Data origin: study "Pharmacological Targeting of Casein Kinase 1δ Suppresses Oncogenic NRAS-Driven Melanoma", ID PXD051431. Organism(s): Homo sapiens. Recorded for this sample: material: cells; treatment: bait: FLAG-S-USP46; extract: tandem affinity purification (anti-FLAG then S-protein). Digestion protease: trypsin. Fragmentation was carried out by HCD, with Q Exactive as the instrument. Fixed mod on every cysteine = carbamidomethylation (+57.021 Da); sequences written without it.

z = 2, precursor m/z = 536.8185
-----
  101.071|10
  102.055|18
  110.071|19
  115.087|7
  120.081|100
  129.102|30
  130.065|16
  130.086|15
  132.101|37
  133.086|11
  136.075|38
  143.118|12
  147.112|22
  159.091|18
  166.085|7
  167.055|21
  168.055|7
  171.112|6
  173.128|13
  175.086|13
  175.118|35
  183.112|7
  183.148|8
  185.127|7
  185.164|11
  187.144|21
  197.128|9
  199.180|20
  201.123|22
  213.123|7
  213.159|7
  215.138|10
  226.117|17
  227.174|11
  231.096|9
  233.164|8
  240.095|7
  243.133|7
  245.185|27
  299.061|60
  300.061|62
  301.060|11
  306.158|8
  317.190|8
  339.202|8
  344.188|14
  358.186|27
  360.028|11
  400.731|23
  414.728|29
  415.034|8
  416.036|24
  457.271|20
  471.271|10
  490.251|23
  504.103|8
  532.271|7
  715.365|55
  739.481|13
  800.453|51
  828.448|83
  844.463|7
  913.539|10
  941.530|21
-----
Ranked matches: {"FWRPQLLL": 0.95}
Share of listed intensity explained: 43% | Backbone bonds with an ion: 5 of 7 | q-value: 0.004 | Species: Homo sapiens | Neutral mass: 1071.622 Da | Cleavage: one end was not made by the enzyme | Residues whose order the peaks leave open: F1-W2, P4-Q5
Ions assigned: 120.081 [imm F], 828.448 [b6], 715.365 [b5], 800.453 [a6], 132.101 [y1], 414.728 [b6(2+)], 358.186 [b5(2+)], 245.185 [y2], 490.251 [b3], 941.530 [b7], 159.091 [imm W], 739.481 [y6], 227.174 [y2-H2O], 913.539 [a7], 471.271 [b7(2+)], 101.071 [imm Q], 306.158 [a2], 339.202 [PQL internal]